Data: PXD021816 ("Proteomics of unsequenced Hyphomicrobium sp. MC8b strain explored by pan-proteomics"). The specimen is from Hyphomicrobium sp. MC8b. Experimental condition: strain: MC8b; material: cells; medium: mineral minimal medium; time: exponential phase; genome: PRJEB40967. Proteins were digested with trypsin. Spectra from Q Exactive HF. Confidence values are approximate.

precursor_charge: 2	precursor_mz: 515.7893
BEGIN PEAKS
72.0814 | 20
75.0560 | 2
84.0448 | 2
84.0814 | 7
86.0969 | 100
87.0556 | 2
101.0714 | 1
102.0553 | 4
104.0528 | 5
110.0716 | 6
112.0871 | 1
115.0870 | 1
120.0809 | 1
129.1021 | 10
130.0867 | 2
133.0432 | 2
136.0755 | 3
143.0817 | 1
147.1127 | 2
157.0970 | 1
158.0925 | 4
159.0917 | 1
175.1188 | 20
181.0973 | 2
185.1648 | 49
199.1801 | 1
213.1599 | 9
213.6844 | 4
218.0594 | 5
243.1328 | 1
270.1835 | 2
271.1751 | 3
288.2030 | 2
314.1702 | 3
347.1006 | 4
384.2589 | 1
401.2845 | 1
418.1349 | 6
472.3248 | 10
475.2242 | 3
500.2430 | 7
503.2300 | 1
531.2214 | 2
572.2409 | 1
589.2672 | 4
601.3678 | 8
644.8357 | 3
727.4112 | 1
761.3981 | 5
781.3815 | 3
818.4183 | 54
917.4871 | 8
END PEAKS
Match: IVGC(cam)EALIR
Confidence in the match: firm, 99%
Lower-ranked matches: none close
Theoretical neutral mass: 1029.5641 Da
Precursor mass error: -0.1 ppm
Bonds covered: 8 of 8
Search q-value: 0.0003
Precursor neutral mass: 1029.564 Da
Explained peaks:
- 72.0814: immonium V
- 84.0448: immonium E-H2O
- 86.0969: immonium L/I
- 102.0553: immonium E
- 112.0871: immonium R-NH3
- 129.1021: internal VG-CO
- 133.0432: immonium C(cam)
- 157.0970: internal VG
- 158.0925: y1-NH3
- 175.1188: y1
- 185.1648: a2
- 213.1599: b2
- 218.0594: internal GC(cam)
- 270.1835: b3
- 271.1751: y2-NH3
- 288.2030: y2
- 314.1702: internal EAL
- 347.1006: internal GC(cam)E
- 384.2589: y3-NH3
- 401.2845: y3
- 472.3248: y4
- 601.3678: y5
- 761.3981: y6
- 818.4183: y7
- 917.4871: y8